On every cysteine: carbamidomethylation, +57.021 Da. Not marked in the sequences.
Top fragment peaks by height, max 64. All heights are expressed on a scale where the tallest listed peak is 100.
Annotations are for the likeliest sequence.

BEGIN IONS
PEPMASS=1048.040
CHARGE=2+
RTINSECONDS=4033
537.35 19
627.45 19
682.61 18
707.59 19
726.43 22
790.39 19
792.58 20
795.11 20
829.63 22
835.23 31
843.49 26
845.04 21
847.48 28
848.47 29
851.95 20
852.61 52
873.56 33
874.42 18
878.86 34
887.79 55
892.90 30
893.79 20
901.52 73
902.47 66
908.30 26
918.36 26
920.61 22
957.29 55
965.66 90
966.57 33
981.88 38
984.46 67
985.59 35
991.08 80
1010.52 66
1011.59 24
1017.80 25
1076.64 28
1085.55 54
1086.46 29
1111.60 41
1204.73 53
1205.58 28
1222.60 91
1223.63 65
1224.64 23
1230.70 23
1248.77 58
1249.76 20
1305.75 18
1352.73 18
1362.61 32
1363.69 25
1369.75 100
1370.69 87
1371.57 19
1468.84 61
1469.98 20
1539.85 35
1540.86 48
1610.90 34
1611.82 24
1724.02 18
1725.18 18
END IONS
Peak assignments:
627.45 → b6
726.43 → b7
790.39 → y7
795.11 → b15 2+
829.63 → y8-H2O
847.48 → y8
851.95 → b16 2+
873.56 → b8
874.42 → b8 iso1
901.52 → b17 2+
965.66 → b18 2+
984.46 → y9
985.59 → y9 iso1
1010.52 → b9
1011.59 → b9 iso1
1085.55 → y10
1086.46 → y10 iso1
1111.60 → b10
1222.60 → y11
1223.63 → y11 iso1
1230.70 → b11-H2O
1248.77 → b11
1249.76 → b11 iso1
1305.75 → b12
1352.73 → y12-NH3
1362.61 → b13
1363.69 → b13 iso1
1369.75 → y12
1370.69 → y12 iso1
1468.84 → y13
1469.98 → y13 iso1
1539.85 → y14
1610.90 → y15
1611.82 → y15 iso1
1724.02 → y16
1725.18 → y16 iso1
Plausible peptides:
#1 DKQLAAVFHTHGGPENVKF	0.99
PTMs: none
Formula: C95H143N27O27
Matched intensity: 60%
Cleavages seen: 15 of 18
From protein: Alcohol dehydrogenase (adh1, P00332)
Location: 5-23
Residues the ladder does not order: D1-Q3, P14-E15

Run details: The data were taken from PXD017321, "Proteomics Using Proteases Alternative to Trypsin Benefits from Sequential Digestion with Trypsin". The sample material stems from Schizosaccharomyces pombe OY26. Sample details: strain: oy26; material: whole cell lysate; extract: in-gel digest with AspN. Enzyme: Asp-N. Run on LTQ Orbitrap Elite, fragmented with CID. Fragment masses are of low resolution, good to about 0.5 m/z.